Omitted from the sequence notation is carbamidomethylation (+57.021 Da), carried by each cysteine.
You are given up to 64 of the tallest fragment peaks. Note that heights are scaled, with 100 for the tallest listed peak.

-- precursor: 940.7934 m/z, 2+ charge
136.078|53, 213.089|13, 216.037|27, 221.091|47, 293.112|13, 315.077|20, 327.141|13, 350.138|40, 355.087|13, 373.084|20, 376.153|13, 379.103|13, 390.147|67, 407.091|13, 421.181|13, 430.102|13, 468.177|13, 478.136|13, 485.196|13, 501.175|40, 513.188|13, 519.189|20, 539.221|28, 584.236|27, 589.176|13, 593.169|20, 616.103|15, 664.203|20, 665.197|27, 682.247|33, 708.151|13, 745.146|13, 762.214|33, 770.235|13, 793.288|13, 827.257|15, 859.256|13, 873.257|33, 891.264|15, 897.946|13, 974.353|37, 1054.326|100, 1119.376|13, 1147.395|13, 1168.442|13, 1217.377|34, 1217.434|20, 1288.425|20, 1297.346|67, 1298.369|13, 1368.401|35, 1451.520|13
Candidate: YGEY[Phospho]AYYEY[Phospho]EY[Phospho]K - 0.60; alternatively YGEYAY[Phospho]YEY[Phospho]EY[Phospho]K - 0.30
Neutral mass: 1879.572 Da
Peak identities (first sequence):
m/z 136.08: immonium Y
m/z 221.09: b2
m/z 315.08: internal Y[Phospho]A
m/z 350.14: b3
m/z 373.08: internal EY[Phospho]
m/z 390.15: y2
m/z 430.10: internal GEY[Phospho]
m/z 478.14: internal Y[Phospho]AY
m/z 501.18: y3-H2O
m/z 519.19: y3
m/z 593.17: b4
m/z 664.20: b5
m/z 762.21: y4
m/z 827.26: b6
m/z 859.26: y11 2+
m/z 873.26: y5-H2O
m/z 891.26: y5
m/z 1054.33: y6
m/z 1119.38: b8
m/z 1217.38: y7
m/z 1288.43: y8

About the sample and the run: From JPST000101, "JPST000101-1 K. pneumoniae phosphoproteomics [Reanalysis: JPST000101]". Origin (species): Klebsiella pneumoniae. enzyme=trypsin. Which instrument? TripleTOF 5600.